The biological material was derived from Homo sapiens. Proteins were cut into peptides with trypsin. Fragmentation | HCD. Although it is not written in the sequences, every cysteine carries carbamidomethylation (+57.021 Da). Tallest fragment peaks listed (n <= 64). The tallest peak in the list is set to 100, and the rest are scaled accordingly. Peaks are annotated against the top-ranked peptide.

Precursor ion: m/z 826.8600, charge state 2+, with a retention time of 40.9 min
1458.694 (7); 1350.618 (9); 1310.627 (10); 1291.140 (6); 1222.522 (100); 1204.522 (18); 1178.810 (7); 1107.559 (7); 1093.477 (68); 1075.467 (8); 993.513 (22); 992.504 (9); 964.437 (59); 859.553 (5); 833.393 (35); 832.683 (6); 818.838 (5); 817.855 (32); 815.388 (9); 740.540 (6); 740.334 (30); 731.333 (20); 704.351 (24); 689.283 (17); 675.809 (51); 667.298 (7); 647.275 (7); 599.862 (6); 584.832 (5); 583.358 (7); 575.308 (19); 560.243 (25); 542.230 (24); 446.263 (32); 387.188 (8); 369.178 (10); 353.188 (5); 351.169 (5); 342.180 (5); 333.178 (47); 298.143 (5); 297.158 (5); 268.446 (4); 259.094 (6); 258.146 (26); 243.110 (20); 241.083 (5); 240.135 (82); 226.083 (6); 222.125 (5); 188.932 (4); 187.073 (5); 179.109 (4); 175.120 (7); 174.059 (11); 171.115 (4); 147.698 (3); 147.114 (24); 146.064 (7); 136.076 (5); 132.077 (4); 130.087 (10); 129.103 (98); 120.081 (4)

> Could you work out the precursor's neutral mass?
That works out to 1651.705 Da: (m/z − 1.00728) × 2.

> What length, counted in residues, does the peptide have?
It has 13 residues.

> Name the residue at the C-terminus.
Lysine, written K.

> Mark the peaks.
* 147.114 = y1 +K
* 333.178 = y3 +GE
* 446.263 = y4 +L
* 575.308 = y5 +E
* 704.351 = y6 +E
* 833.393 = y7 +E
* 964.437 = y8 +M
* 1093.477 = y9 +E
* 1222.522 = y10 +E
* 1350.618 = y11 +K
* 675.809 = y11^2
* 740.334 = y12^2 +E
* 174.059 = b1 +(ac)-M
* 560.243 = b4 +EKE
* 689.283 = b5 +E
* 129.103 = y1-H2O
* 130.087 = y1-NH3
* 258.146 = y2-H2O
* 815.388 = y7-H2O
* 1075.467 = y9-H2O
* 1204.522 = y10-H2O
* 667.298 = y11-NH3^2
* 731.333 = y12-H2O^2
* 542.230 = b4-H2O
* 146.064 = a1
* 817.855 = p-H2O^2
* 171.115 = int. LG
* 187.073 = int. GE
* 241.083 = int. EE-H2O
* 259.094 = int. EE
* 369.178 = int. EKE-H2O
* 387.188 = int. EKE

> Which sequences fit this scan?
1. (ac)-MEKEEMEEELGEK (very strong)

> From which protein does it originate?
Cingulin (CGN, Q9P2M7), residues 594 to 606.

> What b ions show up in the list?
b1, b4 and b5.

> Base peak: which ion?
Assignment for m/z 1222.522: y10, i.e. the last 10 residues (EEMEEELGEK), charge 1+.